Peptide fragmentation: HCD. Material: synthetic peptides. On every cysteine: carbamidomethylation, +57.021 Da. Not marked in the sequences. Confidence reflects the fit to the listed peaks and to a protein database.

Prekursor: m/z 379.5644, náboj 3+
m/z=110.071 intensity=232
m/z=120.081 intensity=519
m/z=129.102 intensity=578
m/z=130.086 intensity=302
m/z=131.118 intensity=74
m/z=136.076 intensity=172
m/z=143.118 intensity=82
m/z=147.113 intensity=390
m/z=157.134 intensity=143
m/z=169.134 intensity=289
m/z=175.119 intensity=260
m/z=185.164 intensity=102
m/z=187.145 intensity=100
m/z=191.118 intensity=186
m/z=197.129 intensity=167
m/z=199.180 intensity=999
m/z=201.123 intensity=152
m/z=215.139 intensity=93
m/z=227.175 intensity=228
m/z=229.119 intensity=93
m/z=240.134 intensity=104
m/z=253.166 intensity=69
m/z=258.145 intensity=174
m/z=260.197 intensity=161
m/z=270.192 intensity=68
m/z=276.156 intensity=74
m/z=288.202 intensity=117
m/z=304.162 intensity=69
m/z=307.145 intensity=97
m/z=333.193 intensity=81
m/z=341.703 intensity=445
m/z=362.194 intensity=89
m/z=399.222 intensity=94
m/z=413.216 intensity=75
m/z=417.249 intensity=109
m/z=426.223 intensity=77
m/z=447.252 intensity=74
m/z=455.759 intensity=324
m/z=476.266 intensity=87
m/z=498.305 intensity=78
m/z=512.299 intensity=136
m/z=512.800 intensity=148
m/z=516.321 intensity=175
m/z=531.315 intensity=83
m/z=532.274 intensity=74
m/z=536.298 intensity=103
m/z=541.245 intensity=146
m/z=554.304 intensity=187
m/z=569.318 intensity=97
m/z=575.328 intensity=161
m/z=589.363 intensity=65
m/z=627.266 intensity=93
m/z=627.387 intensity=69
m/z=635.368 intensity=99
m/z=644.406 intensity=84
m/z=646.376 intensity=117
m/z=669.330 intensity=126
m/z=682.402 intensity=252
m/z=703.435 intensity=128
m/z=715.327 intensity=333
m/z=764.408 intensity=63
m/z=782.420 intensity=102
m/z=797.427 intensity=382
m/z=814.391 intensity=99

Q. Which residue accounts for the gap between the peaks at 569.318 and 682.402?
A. The peaks are 113.084 apart, matching leucine or isoleucine (L/I) with residue mass 113.084.

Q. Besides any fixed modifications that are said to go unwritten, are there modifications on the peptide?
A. None to report.

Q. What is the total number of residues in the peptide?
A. Residue count: 9.

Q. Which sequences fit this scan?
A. LLLDIRHEK - 99%

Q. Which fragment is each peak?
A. y1 +K (147.113), y2 +E (276.156), y3 +H (413.216), y4 +R (569.318), y5 +I (682.402), y5 2+ (341.703), y6 +D (797.427), y6 2+ (399.222), y7 2+ +L (455.759), y8 2+ +L (512.299), b2 +LL (227.175), y1-H2O (129.102), y1-NH3 (130.086), y2-H2O (258.145), y5-NH3 2+ (333.193), y7-NH3 2+ (447.252), a2 (199.180), internal LDIR (498.305), internal IRHE (536.298), immonium H (110.071), y8 2+ iso1 (512.800)

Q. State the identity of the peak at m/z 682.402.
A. The ion observed at m/z 682.402 is y5. It represents the last 5 residues (IRHEK), charge 1+.

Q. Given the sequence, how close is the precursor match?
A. The calculated m/z comes out at 379.5644, for an error of 0.0 ppm.

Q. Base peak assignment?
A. m/z 199.180 is due to a2, that is, the first 2 residues (LL), charge 1+, minus CO.

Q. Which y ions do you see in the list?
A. y1, y2, y3, y4, y5, y6, y7 and y8.